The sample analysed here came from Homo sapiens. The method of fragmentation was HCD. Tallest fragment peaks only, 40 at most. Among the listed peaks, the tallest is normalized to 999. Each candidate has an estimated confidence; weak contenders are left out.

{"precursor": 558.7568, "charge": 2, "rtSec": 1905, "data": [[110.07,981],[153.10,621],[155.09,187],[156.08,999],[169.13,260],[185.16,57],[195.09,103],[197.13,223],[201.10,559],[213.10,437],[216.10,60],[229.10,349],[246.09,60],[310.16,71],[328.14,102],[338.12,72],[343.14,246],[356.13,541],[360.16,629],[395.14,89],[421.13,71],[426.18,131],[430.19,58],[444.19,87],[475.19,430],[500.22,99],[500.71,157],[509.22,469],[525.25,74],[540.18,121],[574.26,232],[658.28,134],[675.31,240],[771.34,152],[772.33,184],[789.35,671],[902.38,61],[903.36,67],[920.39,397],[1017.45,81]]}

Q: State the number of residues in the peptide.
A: Length: 10 residues.

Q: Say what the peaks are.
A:
156.08: y1
110.07: immonium H
789.35: y7
360.16: y3
201.10: int. PM-CO
509.22: y9 2+
213.10: y2
475.19: y4
920.39: y8
229.10: int. PM
169.13: a2
343.14: int. PMN
675.31: y6
574.26: y5
197.13: b2
772.33: y7-NH3
500.71: y9-NH3 2+
771.34: y7-H2O
658.28: int. PMNTVD
195.09: y2-H2O
500.22: y9-H2O 2+
444.19: int. PMNT
1017.45: y9
525.25: b5-H2O
310.16: b3-H2O
903.36: y8-NH3
902.38: y8-H2O
216.10: int. NT
246.09: int. MN

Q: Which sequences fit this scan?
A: VPMNTVDFGH (0.99)

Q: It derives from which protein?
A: Synaptotagmin-1 (SYT1, P21579), residues 246 to 255.